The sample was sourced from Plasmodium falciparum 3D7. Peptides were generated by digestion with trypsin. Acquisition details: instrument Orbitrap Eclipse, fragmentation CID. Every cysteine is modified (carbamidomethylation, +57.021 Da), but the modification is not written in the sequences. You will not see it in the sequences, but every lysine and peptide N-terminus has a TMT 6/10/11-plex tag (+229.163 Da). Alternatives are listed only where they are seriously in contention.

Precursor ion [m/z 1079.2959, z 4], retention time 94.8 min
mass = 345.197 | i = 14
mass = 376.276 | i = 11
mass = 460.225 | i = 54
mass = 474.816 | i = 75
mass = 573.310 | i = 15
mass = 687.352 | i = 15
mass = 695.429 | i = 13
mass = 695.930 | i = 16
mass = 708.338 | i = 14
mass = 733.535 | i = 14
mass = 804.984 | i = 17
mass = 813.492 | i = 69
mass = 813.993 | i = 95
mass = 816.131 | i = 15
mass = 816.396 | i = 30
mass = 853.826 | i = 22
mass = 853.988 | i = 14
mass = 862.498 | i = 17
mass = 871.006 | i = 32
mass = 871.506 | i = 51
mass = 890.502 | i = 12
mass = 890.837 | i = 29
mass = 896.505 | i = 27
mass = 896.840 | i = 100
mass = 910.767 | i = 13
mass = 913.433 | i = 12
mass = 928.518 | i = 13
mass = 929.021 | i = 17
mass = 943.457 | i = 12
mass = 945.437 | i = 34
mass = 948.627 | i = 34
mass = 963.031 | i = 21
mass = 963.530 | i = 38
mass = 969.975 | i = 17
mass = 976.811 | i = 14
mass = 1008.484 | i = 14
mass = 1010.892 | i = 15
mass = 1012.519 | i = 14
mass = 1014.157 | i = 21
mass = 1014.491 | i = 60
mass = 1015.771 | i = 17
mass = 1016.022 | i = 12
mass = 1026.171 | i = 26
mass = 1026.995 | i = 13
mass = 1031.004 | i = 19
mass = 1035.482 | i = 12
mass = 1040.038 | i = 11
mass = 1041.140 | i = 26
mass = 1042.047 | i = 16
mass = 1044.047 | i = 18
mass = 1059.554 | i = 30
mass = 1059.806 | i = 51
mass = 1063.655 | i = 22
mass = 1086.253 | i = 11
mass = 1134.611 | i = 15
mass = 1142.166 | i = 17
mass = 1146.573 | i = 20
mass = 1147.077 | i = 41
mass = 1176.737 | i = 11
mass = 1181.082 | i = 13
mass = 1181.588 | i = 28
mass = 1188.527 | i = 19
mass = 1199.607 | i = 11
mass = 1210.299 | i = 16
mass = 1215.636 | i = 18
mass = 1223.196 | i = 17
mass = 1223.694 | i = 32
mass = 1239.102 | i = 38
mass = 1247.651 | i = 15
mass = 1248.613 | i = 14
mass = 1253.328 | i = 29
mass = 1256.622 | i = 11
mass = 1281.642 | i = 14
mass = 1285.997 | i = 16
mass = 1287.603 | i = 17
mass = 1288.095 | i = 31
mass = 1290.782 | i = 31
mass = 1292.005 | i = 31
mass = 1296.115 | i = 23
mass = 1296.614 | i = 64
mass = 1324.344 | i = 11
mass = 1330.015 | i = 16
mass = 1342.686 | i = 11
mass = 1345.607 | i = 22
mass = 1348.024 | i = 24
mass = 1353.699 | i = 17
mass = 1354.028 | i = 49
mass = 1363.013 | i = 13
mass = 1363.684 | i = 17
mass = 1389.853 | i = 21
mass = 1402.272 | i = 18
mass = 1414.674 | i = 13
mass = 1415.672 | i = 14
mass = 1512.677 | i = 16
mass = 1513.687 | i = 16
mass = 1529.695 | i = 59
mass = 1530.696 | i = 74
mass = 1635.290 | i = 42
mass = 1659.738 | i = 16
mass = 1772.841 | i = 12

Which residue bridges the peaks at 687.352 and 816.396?
Difference 129.044, in line with glutamate (E) (residue mass 129.043).

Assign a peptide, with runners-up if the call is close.
DDINEEQNNIDEIYKS[Phospho]DDHVVNLDNTKK (confidence 99%)

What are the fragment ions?
mz,ion
345.197,b1
376.276,y1
460.225,b2
474.816,y4++
573.310,b3
687.352,b4
695.429,y8++
695.930,y8++ isotope
733.535,y2
804.984,y10-NH3++
813.492,y10++
813.993,y10++ isotope
816.396,b5
862.498,y11-NH3++
871.006,y11++
871.506,y11++ isotope
928.518,y12++
929.021,y12++ isotope
945.437,b6
948.627,y4
963.031,y13-H3PO4++
963.530,y13-H3PO4++ isotope
1063.655,y5
1146.573,b15++
1147.077,b15++ isotope
1176.737,y6
1181.082,b16-H3PO4++
1181.588,b16-H3PO4++ isotope
1223.196,y15-H3PO4++
1223.694,y15-H3PO4++ isotope
1290.782,y7
1296.115,b18-H3PO4++
1296.614,b18-H3PO4++ isotope
1389.853,y8
1414.674,b10
1415.672,b10 isotope
1529.695,b11
1530.696,b11 isotope

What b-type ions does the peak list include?
b1, b2, b3, b4, b5, b6, b10, b11 and b15.

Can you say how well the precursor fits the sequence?
m/z (calc) = 1079.2951; error = +0.8 ppm.

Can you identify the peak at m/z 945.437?
You are looking at b6 at m/z 945.437, which corresponds to the first 6 residues (DDINEE), charge 1+.